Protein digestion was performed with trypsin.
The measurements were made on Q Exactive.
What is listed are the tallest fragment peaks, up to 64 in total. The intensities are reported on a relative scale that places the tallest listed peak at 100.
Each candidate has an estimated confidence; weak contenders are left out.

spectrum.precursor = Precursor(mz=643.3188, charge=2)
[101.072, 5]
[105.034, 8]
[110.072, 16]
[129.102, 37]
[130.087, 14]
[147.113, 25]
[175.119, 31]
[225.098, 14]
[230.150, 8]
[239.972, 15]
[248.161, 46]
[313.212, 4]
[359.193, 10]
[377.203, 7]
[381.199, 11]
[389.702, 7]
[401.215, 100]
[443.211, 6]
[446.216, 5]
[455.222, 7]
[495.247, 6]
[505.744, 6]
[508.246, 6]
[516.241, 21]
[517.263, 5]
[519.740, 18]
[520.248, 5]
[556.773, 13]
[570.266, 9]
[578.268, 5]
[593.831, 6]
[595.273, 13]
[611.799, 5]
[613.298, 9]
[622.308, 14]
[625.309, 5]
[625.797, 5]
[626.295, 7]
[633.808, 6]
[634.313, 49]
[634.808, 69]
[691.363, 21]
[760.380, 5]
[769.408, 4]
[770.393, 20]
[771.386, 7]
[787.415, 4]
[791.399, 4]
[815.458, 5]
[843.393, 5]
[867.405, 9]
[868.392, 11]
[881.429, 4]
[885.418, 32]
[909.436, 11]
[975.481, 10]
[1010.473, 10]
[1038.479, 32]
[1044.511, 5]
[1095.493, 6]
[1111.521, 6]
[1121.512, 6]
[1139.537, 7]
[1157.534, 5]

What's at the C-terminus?
That is lysine (K).

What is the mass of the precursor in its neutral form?
1284.623 Da, found by subtracting 1.00728 from the m/z and multiplying the difference by 2.

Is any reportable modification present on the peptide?
No reportable modification.

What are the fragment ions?
147.113 y1 | 248.161 y2 | 377.203 y3 | 508.246 y4 | 595.273 y5 | 791.399 y7 | 225.098 b2 | 381.199 b3 | 495.247 b4 | 691.363 b6 | 389.702 b7++ | 909.436 b8 | 455.222 b8++ | 1038.479 b9 | 519.740 b9++ | 570.266 b10++ | 129.102 y1-H2O | 130.087 y1-NH3 | 230.150 y2-H2O | 359.193 y3-H2O | 1044.511 y9-NH3 | 760.380 b7-H2O | 446.216 b8-H2O++ | 1121.512 b10-H2O | 634.313 precursor-H2O++ | 634.808 precursor-NH3++ | 110.072 immonium H

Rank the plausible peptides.
SHRNPVSMETK (almost certain, 99%)

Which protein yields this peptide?
Little elongation complex subunit 2 (ICE2, Q659A1, Homo sapiens), residues 950 to 960.

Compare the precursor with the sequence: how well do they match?
-1.1 ppm, based on a calculated m/z of 643.3195.

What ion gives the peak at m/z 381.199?
m/z 381.199 is labelled b3, which refers to the first 3 residues (SHR), charge 1+.